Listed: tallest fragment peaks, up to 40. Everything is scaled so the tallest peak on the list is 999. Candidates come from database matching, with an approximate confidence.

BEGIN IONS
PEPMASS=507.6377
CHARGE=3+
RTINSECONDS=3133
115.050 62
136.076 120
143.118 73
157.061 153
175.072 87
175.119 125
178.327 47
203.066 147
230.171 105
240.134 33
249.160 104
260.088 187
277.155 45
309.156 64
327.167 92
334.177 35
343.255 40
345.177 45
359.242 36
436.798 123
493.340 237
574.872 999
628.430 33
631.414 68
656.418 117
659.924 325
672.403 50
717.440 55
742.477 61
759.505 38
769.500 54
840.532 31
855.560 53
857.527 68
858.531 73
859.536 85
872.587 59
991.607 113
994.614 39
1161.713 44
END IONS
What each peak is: 175.119 (y1); 759.505 (y4); 872.587 (y5); 436.798 (y5++); 493.340 (y6++); 574.872 (y7++); 631.414 (y8++); 659.924 (y9++); 717.440 (y10++); 203.066 (b2); 260.088 (b3); 628.430 (y3-NH3); 742.477 (y4-NH3); 855.560 (y5-NH3); 175.072 (a2); 249.160 (internal IY-CO); 277.155 (internal IY); 334.177 (internal GIY); 136.076 (Y immonium); 230.171 (cleaved tag)
Peptide matches: {"SDGIYIINLK[TMT6plex]R": "99%"}
Explained intensity: 70%
Backbone bonds with an ion: 8 of 10
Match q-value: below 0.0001

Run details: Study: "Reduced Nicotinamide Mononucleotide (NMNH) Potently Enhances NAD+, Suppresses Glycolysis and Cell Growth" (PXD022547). The sample was obtained from Homo sapiens. Conditions of this sample: material: cultured cells. Protease for the digest: trypsin. Acquired on Orbitrap Fusion Lumos with HCD.